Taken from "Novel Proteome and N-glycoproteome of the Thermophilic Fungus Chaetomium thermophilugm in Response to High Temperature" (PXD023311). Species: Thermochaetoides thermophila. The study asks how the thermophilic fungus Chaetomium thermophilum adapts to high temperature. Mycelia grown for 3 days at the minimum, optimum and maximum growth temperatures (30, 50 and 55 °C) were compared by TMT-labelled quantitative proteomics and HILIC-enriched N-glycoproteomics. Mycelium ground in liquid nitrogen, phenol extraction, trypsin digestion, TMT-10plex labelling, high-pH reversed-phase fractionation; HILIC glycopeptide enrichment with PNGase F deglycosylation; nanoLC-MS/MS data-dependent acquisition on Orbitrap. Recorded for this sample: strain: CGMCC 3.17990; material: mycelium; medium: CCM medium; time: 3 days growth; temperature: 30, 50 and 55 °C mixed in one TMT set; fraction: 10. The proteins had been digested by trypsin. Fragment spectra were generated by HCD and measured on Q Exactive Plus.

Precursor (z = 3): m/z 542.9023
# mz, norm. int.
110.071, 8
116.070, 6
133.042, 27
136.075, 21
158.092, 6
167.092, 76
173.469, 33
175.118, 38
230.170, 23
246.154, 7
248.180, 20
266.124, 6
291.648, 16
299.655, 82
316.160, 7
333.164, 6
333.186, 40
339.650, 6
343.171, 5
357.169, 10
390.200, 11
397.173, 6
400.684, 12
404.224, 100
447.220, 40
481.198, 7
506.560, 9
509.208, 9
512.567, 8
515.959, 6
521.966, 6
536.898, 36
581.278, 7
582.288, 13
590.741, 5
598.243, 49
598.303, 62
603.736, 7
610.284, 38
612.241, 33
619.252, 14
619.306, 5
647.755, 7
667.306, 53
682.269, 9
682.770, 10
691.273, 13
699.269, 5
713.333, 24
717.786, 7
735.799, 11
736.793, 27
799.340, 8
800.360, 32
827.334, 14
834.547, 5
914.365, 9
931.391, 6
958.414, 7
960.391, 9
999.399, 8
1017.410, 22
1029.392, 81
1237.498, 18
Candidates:
  [+229.1629]-C[+57.0215]GYGC[+57.0215]SDH[+57.0215]ASAR [probable]
Modifications: a TMT 6/10/11-plex tag on the N-terminus, carbamidomethylation on C1, carbamidomethylation on C5 and carbamidomethylation on H8
Chemical formula: C61[13C]4H100N21[15N]O23S2
Calculated mass: 1625.6878 Da
Precursor error: -1.7 ppm
Matched intensity: 75%
Bonds covered: 11 of 11
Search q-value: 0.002
Organism: Chaetomium thermophilum
Precursor neutral mass: 1625.685 Da
Order not fixed by the main ion series: none
Peak labels: 110.071 is Imm-H, 133.042 is Imm-C(cam), 136.075 is Imm-Y, 158.092 is y1-NH3+, 175.118 is y1+, 230.170 is whole tag, 246.154 is y2+, 266.124 is internal H[+57.0215]A, 299.655 is y5++, 316.160 is y3-NH3+, 333.186 is y3+, 357.169 is y6++, 390.200 is b1+, 400.684 is y7++, 404.224 is y4+, 447.220 is b2+, 509.208 is y9++, 536.898 is prec-H2O+++, 581.278 is y5-NH3+, 582.288 is a3+, 590.741 is y10++, 598.303 is y5+, 610.284 is b3+, 612.241 is b8++, 619.252 is y11++, 647.755 is b9++, 667.306 is b4+, 682.269 is b10-H2O++, 682.770 is b10-H2O++ isotope, 691.273 is b10++, 713.333 is y6+, 717.786 is b11-H2O++, 799.340 is a5+, 800.360 is y7+, 827.334 is b5+, 914.365 is b6+, 960.391 is y8+, 999.399 is y9-H2O+, 1017.410 is y9+, 1029.392 is b7+, 1237.498 is y11+